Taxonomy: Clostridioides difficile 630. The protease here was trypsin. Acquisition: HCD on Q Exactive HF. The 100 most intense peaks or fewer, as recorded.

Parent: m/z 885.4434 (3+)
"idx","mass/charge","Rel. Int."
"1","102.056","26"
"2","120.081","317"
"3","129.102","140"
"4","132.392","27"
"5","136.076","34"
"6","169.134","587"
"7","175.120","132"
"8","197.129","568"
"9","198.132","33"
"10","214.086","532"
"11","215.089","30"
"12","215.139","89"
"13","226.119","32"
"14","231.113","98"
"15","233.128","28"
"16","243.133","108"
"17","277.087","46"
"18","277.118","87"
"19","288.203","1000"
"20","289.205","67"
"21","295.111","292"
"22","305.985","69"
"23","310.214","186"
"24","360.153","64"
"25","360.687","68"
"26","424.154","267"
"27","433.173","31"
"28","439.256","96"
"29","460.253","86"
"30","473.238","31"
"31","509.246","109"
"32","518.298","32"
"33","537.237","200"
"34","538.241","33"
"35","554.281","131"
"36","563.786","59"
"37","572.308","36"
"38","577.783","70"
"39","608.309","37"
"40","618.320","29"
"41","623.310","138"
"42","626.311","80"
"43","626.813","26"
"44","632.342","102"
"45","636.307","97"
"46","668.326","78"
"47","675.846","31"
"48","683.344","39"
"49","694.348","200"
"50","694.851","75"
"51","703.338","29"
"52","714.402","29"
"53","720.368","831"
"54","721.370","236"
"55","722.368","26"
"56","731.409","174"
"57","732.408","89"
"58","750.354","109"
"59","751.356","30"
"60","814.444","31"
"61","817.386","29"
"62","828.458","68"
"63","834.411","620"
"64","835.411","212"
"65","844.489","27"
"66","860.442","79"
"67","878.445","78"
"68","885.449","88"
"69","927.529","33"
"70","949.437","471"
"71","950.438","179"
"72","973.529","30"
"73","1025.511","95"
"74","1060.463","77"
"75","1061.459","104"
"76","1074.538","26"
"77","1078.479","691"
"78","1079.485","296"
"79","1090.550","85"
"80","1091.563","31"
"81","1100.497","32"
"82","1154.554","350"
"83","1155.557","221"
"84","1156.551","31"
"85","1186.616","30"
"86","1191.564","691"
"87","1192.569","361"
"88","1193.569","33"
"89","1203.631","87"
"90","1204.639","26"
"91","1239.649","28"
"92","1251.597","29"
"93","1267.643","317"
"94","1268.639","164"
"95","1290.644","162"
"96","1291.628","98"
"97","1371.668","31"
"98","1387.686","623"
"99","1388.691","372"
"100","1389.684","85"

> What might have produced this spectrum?
FM[Oxidation]EIVNKFEIPVIEDNPYGDLR
ID confidence: 99%

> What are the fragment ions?
- immonium E, 102.06
- immonium F, 120.08
- immonium Y, 136.08
- int PV-CO, 169.13
- y(1), 175.12
- int PV, 197.13
- int PV M+1, 198.13
- int EI-CO, 215.14
- b(2)-CH4SO, 231.11
- int EI, 243.13
- int M[Oxidation]E, 277.09
- int FE, 277.12
- y(2), 288.20
- y(2) M+1, 289.21
- b(2), 295.11
- int IPV, 310.21
- b(3)-CH4SO, 360.15
- y(6)²⁺, 360.69
- b(3), 424.15
- int PYGD, 433.17
- int EIPV, 439.26
- y(4), 460.25
- b(4)-CH4SO, 473.24
- a(4), 509.25
- int KFEI, 518.30
- b(4), 537.24
- b(4) M+1, 538.24
- int PVIED, 554.28
- b(5)-CH4SO, 572.31
- b(9)²⁺, 577.78
- a(5), 608.31
- y(5), 623.31
- b(5), 636.31
- int PVIEDN, 668.33
- y(12)²⁺, 694.35
- y(12)²⁺ M+1, 694.85
- y(6)-NH3, 703.34
- y(6), 720.37
- y(6) M+1, 721.37
- y(6) M+2, 722.37
- b(6), 750.35
- b(6) M+1, 751.36
- b(7)-CH4SO, 814.44
- y(7)-NH3, 817.39
- y(7), 834.41
- y(7) M+1, 835.41
- b(7)-H2O, 860.44
- b(7), 878.45
- parent³⁺, 885.45
- y(8), 949.44
- y(8) M+1, 950.44
- b(8), 1025.51
- y(9)-H2O, 1060.46
- y(9)-NH3, 1061.46
- y(9), 1078.48
- y(9) M+1, 1079.49
- b(9)-CH4SO, 1090.55
- b(9)-CH4SO M+1, 1091.56
- b(9), 1154.55
- b(9) M+1, 1155.56
- b(9) M+2, 1156.55
- y(10), 1191.56
- y(10) M+1, 1192.57
- y(10) M+2, 1193.57
- a(10), 1239.65
- b(10), 1267.64
- b(10) M+1, 1268.64
- y(11), 1290.64
- y(12), 1387.69
- y(12) M+1, 1388.69
- y(12) M+2, 1389.68

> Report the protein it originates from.
Aminotransferase (CD630_36640, Q181R8), residues 190 to 211.